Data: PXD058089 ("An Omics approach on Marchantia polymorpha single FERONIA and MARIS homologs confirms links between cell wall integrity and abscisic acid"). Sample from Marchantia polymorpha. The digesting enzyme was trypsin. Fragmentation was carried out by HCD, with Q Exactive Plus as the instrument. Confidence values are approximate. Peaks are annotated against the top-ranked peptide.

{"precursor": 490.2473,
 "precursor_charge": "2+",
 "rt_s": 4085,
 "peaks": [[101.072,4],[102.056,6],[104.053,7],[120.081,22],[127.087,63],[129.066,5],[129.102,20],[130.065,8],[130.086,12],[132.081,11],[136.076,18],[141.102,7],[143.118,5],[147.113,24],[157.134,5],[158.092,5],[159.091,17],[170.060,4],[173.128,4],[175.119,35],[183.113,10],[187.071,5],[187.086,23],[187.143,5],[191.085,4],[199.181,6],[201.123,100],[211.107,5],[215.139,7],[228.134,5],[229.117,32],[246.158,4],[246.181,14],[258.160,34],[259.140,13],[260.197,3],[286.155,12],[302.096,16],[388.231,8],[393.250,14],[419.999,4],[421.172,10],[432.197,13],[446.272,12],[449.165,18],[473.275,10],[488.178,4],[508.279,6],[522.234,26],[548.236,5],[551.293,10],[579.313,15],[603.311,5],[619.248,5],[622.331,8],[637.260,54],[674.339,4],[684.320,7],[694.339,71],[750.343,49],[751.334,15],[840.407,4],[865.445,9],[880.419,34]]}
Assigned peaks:
y1 +K	147.113
y2 +V	246.181
y3 +F	393.250
y4 +D	508.279
y5 +A	579.313
y6 +D	694.339
y7 +W	880.419
b2 +VW	286.155
y1-H2O	129.102
y1-NH3	130.086
y7-NH3²⁺	432.197
a2	258.160
internal-DAD	302.096
internal-DADF	449.165
internal-WDAD	488.178
F immonium	120.081
W immonium	159.091
Putative peptide: VWDADFVK
How sure: 99%
Mods: none; Calculated monoisotopic mass: 978.4811 Da; Precursor error: -1.1 ppm; Cleavages seen: 7 of 7; Measured neutral mass: 978.480 Da; Order taken from the database: none